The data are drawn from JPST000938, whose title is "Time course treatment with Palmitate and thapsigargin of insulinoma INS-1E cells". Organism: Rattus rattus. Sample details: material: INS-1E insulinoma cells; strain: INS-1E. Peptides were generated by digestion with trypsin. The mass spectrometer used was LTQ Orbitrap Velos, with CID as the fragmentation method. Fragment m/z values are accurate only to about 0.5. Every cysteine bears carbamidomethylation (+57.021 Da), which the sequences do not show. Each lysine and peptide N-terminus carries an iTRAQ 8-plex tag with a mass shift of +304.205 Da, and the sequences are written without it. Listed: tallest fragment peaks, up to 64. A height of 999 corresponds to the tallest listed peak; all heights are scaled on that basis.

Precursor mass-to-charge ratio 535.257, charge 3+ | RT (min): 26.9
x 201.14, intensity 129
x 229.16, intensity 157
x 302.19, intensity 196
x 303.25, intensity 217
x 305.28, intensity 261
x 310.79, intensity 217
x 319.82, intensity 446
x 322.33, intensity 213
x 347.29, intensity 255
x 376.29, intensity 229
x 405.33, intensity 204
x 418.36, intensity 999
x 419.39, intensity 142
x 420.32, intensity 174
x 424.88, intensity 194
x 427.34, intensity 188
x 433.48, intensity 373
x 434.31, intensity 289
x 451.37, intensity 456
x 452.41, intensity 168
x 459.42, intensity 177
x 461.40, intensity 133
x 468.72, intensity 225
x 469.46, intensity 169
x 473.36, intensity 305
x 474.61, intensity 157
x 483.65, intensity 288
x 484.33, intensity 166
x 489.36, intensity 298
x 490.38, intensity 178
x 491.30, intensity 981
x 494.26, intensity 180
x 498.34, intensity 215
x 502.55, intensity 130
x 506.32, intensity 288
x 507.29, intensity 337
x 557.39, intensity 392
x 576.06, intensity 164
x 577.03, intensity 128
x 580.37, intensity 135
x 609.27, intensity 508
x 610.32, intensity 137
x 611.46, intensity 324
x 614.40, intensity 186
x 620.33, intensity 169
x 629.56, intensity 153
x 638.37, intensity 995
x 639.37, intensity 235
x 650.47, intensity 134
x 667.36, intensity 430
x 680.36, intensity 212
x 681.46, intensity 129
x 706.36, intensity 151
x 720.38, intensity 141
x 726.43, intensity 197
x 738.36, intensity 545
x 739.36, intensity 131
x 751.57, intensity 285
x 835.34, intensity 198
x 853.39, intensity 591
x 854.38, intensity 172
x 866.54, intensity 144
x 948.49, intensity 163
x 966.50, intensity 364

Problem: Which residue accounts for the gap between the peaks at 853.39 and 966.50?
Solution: Gap 113.11: leucine or isoleucine (L/I), residue mass 113.08.

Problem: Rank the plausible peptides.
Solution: SVM(ox)IDEDM(ox)TAR - very strong

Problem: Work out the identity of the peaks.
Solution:
347.29 y3
494.26 y4
609.27 y5
305.28 y5^2
738.36 y6
853.39 y7
427.34 y7^2
966.50 y8
557.39 y9^2
491.30 b2
638.37 b3
751.57 b4
866.54 b5
498.34 b6^2
629.56 b8^2
229.16 y2-17
473.36 b2-18
424.88 b5-18^2
620.33 b8-18^2 or b3-18
610.32 y5 iso1
639.37 b3 iso1
739.36 y6 iso1
854.38 y7 iso1

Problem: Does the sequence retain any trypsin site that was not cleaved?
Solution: None.

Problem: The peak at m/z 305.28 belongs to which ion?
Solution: m/z 305.28, ion y5^2, the last 5 residues (DMTAR), charge 2+.